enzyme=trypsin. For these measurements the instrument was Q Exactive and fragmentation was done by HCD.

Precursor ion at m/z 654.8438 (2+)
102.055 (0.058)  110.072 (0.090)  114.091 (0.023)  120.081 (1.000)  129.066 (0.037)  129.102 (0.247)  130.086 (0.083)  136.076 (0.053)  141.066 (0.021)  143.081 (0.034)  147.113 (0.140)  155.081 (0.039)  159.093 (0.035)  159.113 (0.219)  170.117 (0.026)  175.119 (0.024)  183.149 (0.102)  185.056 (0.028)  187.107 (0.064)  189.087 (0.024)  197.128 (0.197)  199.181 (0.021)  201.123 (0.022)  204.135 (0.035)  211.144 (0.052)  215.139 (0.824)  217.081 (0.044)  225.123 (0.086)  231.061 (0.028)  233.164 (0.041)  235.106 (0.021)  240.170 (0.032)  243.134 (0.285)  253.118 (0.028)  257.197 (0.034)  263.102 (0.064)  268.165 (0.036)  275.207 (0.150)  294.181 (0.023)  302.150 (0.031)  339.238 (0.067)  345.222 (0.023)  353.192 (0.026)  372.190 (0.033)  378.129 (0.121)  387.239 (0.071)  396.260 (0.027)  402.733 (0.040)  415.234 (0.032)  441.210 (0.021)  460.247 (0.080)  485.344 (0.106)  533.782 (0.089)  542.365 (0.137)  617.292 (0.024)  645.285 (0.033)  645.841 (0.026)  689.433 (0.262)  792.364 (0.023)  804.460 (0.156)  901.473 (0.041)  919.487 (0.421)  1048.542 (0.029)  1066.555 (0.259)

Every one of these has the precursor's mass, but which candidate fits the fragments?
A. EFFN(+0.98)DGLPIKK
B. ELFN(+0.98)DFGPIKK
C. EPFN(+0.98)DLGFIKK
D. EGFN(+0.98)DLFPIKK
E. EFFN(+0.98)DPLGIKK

Result: B, ELFN(+0.98)DFGPIKK.

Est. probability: 99%
Fragment matches:
147.113	y1
275.207	y2
485.344	y4
542.365	y5
689.433	y6
345.222	y6^2+
804.460	y7
402.733	y7^2+
919.487	y8
460.247	y8^2+
1066.555	y9
533.782	y9^2+
243.134	b2
129.102	y1-18
130.086	y1-17
257.197	y2-18
901.473	y8-18
1048.542	y9-18
225.123	b2-18
372.190	b3-18
102.055	a1
215.139	a2
645.841	parent-18^2+
155.081	int. GP
183.149	int. PI-28
211.144	int. PI
231.061	int. N(+0.98)D
235.106	int. FN(+0.98)-28
263.102	int. FN(+0.98)
268.165	int. GPI
302.150	int. FGP
339.238	int. PIK
378.129	int. FN(+0.98)D
396.260	int. GPIK
415.234	int. FGPI
120.081	immonium F